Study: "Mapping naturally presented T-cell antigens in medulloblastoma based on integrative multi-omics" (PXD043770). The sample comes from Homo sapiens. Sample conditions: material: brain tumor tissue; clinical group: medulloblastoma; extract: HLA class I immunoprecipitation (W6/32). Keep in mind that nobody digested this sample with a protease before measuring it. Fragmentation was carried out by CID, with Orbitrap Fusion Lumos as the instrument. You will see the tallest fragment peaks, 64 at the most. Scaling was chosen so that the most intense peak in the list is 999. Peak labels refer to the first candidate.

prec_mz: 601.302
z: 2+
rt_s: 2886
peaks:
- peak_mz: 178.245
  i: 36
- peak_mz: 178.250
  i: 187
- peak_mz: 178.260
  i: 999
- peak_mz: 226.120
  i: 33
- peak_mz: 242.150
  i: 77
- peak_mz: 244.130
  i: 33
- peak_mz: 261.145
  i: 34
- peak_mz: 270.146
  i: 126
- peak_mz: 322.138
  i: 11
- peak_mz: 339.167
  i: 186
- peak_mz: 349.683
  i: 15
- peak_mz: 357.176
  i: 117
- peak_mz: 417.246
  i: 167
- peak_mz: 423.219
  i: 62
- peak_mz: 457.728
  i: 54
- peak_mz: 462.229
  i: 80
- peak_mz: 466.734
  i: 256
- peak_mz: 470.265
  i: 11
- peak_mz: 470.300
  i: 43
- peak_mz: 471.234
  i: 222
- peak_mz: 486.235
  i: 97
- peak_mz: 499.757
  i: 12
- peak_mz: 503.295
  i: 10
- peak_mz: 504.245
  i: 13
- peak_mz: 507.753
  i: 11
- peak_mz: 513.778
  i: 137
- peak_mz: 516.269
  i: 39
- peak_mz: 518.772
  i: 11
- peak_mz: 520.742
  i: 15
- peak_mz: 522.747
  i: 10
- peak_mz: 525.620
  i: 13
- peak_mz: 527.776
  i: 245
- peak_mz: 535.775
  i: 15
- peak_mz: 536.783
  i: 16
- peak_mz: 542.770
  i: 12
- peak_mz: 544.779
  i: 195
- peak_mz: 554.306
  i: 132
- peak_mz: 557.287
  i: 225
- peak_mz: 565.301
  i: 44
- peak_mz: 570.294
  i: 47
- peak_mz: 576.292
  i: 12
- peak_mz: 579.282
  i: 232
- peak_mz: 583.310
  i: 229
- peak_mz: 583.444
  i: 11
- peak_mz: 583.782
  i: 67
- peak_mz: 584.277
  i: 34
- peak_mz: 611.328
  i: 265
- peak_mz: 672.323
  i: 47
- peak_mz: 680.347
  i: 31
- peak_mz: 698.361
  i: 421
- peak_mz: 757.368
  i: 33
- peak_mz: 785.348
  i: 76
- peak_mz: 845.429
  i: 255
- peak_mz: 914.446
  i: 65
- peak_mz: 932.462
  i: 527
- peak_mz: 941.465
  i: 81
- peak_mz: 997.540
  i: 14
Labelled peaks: 261.145 [y2 +LE], 417.246 [y3 +R], 554.306 [y4 +H], 611.328 [y5 +G], 698.361 [y6 +S], 349.683 [y6(2+)], 845.429 [y7 +F], 423.219 [y7(2+)], 932.462 [y8 +S], 466.734 [y8(2+)], 516.269 [y9(2+) +V], 544.779 [y10(2+) +G], 270.146 [b3 +[Acetyl]-AGV], 357.176 [b4 +S], 504.245 [b5 +F], 941.465 [b9], 471.234 [b9(2+)], 527.776 [b10(2+) +L], 680.347 [y6-18], 914.446 [y8-18], 457.728 [y8-18(2+)], 507.753 [y9-17(2+)], 535.775 [y10-18(2+)], 339.167 [b4-18], 486.235 [b5-18], 462.229 [b9-18(2+)], 518.772 [b10-18(2+)], 242.150 [a3], 226.120 [internal GVS-18], 244.130 [internal GVS], 322.138 [internal SFS]
Suggested sequence: [Acetyl]-AGVSFSGHRLE
Posterior probability: 99%
Mods: acetylation on the N-terminus | Formula: C52H80N16O17 | Calculated mass: 1200.5887 Da | Matched intensity: 60% | Backbone bonds with an ion: 10 of 10 | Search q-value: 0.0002 | Taxon: Homo sapiens | Observed mass: 1200.589 Da